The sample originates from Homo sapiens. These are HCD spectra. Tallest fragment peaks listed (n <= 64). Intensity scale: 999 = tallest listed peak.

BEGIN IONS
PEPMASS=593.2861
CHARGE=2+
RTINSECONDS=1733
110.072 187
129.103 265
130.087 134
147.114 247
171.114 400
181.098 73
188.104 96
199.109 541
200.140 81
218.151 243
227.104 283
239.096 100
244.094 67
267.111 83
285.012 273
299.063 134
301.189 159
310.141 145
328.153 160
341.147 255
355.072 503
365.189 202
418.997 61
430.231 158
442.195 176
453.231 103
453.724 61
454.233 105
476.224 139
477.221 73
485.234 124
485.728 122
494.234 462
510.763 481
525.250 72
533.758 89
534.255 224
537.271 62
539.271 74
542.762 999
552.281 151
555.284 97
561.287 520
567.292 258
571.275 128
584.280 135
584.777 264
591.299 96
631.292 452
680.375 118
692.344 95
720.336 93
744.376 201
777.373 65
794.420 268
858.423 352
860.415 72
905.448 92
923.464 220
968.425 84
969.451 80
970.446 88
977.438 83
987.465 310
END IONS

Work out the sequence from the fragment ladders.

For precursor m/z 593.2861 and charge 2+: neutral mass 1184.558 Da.

We read the y series from the C-terminus, starting from water plus a proton (19.018):
y1 147.114: +128.096 = K
y2 218.151: +71.037 = A
y3 365.189: +147.038 = M(+15.99)
y4 494.234: +129.045 = E
y5 631.292: +137.058 = H
y6 744.376: +113.084 = L/I
y7 858.423: +114.047 = N
y8 987.465: +129.042 = E
Beyond the last y ion, up to the whole peptide (MH+): 198.10 = a gap consistent with P + T

b ions, from the N-terminus, starting at a proton (1.007):
b2 199.109: +198.102 = a gap consistent with P + T
b3 328.153: +129.044 = E
b4 442.195: +114.042 = N
b5 555.284: +113.089 = L/I
b6 692.344: +137.060 = H
b8 968.425: +276.081 = a gap consistent with E + M(+15.99)
From the final b ion to the whole peptide (MH+ minus water): 199.13 = a gap consistent with A + K

Reading, N- to C-terminus: <198.102>ENLHEM(ox)AK (unresolved stretches are given as masses). Mass does not tell L from I, so L stands for either.

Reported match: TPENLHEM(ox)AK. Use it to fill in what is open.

The gap of 198.102 is TP, calculated 198.100.
Whole peptide: calculated 1184.550 Da, measured 1184.558.

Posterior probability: 99%
Fragment annotation: 147.114 [y(1)], 218.151 [y(2)], 365.189 [y(3)], 494.234 [y(4)], 631.292 [y(5)], 744.376 [y(6)], 858.423 [y(7)], 987.465 [y(8)], 542.762 [y(9)^2], 199.109 [b(2)], 328.153 [b(3)], 442.195 [b(4)], 555.284 [b(5)], 692.344 [b(6)], 968.425 [b(8)], 129.103 [y(1)-H2O], 130.087 [y(1)-NH3], 200.140 [y(2)-H2O], 301.189 [y(3)-CH4SO], 430.231 [y(4)-CH4SO], 476.224 [y(4)-H2O], 567.292 [y(5)-CH4SO], 680.375 [y(6)-CH4SO], 794.420 [y(7)-CH4SO], 923.464 [y(8)-CH4SO], 969.451 [y(8)-H2O], 970.446 [y(8)-NH3], 485.234 [y(8)-H2O^2], 510.763 [y(9)-CH4SO^2], 533.758 [y(9)-H2O^2], 181.098 [b(2)-H2O], 310.141 [b(3)-H2O], 537.271 [b(5)-H2O], 171.114 [a(2)], 561.287 [p-CH4SO^2], 584.280 [p-H2O^2], 584.777 [p-NH3^2], 227.104 [PE internal], 244.094 [EN internal], 267.111 [HE internal], 341.147 [PEN internal], 454.233 [PENL internal], 720.336 [PENLHE internal], 110.072 [H immonium]